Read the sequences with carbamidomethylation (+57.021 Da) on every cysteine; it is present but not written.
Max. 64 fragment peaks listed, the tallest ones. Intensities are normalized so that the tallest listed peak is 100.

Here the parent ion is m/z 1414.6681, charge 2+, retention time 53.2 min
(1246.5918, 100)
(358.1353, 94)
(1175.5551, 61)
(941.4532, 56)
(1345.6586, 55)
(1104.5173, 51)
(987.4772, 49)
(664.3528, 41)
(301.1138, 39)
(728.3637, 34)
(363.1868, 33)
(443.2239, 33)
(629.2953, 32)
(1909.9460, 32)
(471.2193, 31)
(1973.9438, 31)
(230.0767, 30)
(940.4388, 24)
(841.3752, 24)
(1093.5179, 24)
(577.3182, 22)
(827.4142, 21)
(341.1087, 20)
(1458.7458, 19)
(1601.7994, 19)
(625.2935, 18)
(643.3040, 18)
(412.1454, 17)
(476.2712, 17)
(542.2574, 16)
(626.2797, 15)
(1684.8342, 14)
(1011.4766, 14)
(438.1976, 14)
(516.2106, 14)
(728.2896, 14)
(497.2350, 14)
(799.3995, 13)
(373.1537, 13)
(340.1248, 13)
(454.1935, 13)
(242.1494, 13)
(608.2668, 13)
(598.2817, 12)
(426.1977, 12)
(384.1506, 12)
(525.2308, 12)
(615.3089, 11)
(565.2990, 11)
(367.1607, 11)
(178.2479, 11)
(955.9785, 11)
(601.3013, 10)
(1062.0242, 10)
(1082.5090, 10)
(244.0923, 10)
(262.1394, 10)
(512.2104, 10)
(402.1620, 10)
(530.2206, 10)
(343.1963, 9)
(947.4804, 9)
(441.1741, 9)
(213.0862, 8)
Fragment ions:
m/z 213.0862: internal PD
m/z 230.0767: b2+
m/z 242.1494: internal AGI
m/z 244.0923: internal DAG
m/z 262.1394: y2+
m/z 301.1138: b3+
m/z 340.1248: b4-H2O+
m/z 341.1087: b4-NH3+
m/z 343.1963: internal GIAT
m/z 358.1353: b4+
m/z 363.1868: y3+
m/z 367.1607: internal PDPG
m/z 373.1537: internal PGAM(+15.99)
m/z 438.1976: internal PDPGA
m/z 441.1741: internal YNY
m/z 443.2239: a5+
m/z 454.1935: b5-NH3+
m/z 471.2193: b5+
m/z 476.2712: y4+
m/z 512.2104: internal AYNY
m/z 516.2106: internal PGAM(+15.99)E(+14.02)
m/z 525.2308: b6-NH3+
m/z 542.2574: b6+
m/z 577.3182: y5+
m/z 615.3089: a7+
m/z 625.2935: b7-H2O+
m/z 626.2797: b7-NH3+
m/z 629.2953: internal PGAM(+15.99)E(+14.02)L
m/z 643.3040: b7+
m/z 664.3528: y6+
m/z 827.4142: y7+
m/z 941.4532: y8+
m/z 987.4772: y18++
m/z 1093.5179: y20++
m/z 1104.5173: y9+
m/z 1175.5551: y10+
m/z 1246.5918: y11+
m/z 1345.6586: y12+
m/z 1458.7458: y13+
m/z 1601.7994: y14+
m/z 1684.8342: y15-CH4SO+
m/z 1909.9460: y18-CH4SO+
m/z 1973.9438: y18+
Rank 1: NDAGIATPDPGAM(+15.99)E(+14.02)LVAAYNYSTLTDK
How sure: low
Lower-ranked matches: NDAGIATPDP(+15.99)GAME(+14.02)LVAAYNYSTLTDK (very low)
Same sequence; the site is what is uncertain.
Neutral mass: 2827.322 Da

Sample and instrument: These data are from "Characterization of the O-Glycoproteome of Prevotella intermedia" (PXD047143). Biological source: Prevotella intermedia ATCC 25611 = DSM 20706. Recorded for this sample: strain: ATCC 25611. Peptides were generated by digestion with trypsin. For these measurements the instrument was Orbitrap Fusion Lumos.